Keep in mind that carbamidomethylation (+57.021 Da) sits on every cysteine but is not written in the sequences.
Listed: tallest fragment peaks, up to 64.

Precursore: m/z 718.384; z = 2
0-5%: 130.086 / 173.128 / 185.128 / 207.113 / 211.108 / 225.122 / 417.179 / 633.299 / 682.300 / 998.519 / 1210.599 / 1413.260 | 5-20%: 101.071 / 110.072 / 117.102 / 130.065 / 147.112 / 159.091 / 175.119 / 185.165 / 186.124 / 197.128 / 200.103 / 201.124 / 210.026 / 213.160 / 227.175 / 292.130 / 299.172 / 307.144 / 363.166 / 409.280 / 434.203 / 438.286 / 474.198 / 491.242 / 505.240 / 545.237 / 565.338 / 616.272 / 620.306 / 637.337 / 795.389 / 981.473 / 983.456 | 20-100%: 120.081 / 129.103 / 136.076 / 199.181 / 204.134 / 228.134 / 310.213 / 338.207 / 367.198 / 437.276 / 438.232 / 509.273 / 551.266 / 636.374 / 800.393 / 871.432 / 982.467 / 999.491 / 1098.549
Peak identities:
147.11: y1
204.13: y2
367.20: y3
438.23: y4
509.27: y5
637.34: y6
800.39: y7
871.43: y8
999.49: y9
1098.55: y10
225.12: b2
338.21: b3
437.28: b4
565.34: b5
636.37: b6
998.52: b9
129.10: y1-H2O
130.09: y1-NH3
186.12: y2-H2O
620.31: y6-NH3
982.47: y9-NH3
207.11: b2-H2O
197.13: a2
310.21: a3
409.28: a4
185.17: int. IV-CO
199.18: int. LI-CO
200.10: int. QA
213.16: int. IV
227.18: int. LI
228.13: int. VQ
292.13: int. YQ
299.17: int. VQA
363.17: int. QAY
434.20: int. AYQA
101.07: Q immonium
136.08: Y immonium
Putative peptide: [Gln->pyro-Glu]-QLIVQAYQAAYGK (prob. 99%)
Theoretical neutral mass: 1434.7507 Da
Matched intensity: 79%
Bonds covered: 11 of 12
Source protein: Annexin (ANXA3, A0ABI7Z9A7)
Position in protein: 200-212
Order not shown by the fragments: Q1-L2

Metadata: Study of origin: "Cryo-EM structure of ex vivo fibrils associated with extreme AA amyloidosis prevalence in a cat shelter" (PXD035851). This sample is of Felis catus origin. AA amyloid fibrils were extracted post-mortem from the kidney of a domestic short hair cat that died of renal failure in a shelter with high AA amyloidosis prevalence. The fibril extract was analysed by cryo-EM for structure and by LC-MS/MS to identify the fibril protein (serum amyloid A). There is a single proteomics run and no comparison groups. Sample conditions: strain: domestic short hair; material: kidney; health: AA amyloidosis with renal failure; setting: animal shelter. Enzyme: trypsin. Measured on Q Exactive (HCD).